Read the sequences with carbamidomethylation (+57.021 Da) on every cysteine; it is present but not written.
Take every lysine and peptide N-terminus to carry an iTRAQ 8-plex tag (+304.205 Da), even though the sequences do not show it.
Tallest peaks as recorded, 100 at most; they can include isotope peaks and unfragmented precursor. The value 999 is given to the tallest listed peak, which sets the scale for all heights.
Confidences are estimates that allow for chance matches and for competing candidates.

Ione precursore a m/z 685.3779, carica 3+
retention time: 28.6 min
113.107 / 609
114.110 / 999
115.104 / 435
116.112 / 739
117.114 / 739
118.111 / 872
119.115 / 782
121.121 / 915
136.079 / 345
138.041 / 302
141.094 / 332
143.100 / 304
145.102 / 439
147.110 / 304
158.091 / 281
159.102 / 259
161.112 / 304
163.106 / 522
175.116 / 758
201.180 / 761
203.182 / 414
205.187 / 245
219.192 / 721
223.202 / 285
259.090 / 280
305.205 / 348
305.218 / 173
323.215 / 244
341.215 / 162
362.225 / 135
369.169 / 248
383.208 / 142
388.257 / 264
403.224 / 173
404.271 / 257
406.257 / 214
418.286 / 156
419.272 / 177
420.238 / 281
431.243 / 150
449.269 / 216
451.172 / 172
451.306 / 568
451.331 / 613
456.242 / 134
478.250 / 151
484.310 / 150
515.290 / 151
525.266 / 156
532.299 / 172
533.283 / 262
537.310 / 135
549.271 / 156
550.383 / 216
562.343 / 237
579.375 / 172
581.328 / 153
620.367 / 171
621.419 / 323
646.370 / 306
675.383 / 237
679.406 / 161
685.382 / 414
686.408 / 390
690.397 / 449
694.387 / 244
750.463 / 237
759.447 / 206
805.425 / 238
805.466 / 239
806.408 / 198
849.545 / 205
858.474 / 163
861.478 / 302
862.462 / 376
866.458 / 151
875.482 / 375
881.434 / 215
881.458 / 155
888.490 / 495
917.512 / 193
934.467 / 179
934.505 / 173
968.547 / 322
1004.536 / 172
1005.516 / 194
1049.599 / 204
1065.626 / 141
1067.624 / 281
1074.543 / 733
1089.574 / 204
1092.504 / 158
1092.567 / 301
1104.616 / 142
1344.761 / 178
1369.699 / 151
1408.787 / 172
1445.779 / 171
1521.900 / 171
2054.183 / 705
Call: GSLQDEASIVEAVK, 90%
Formula: C75[13C]14H152N22[15N]2O30; Precursor error: -19.4 ppm; Matched intensity: 33%; Bonds covered: 12 of 13
Peak annotations:
113.107  reporter ion
114.110  reporter ion
115.104  reporter ion
116.112  reporter ion
117.114  reporter ion
118.111  reporter ion
119.115  reporter ion
121.121  reporter ion
362.225  b1
449.269  b2
550.383  y2
562.343  b3
621.419  y3
685.382  p+++
690.397  b4
750.463  y4
805.425  b5
849.545  y5
934.467  b6
1005.516  b7
1074.543  b8-H2O
1092.567  b8

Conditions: The sample was obtained from Arachis hypogaea. Sample conditions: run type: fraction series; material: shell; extract: high-pH reversed-phase peptide fraction; itraq channels: mixed treatment conditions. Enzyme: trypsin. Spectra from TripleTOF 5600.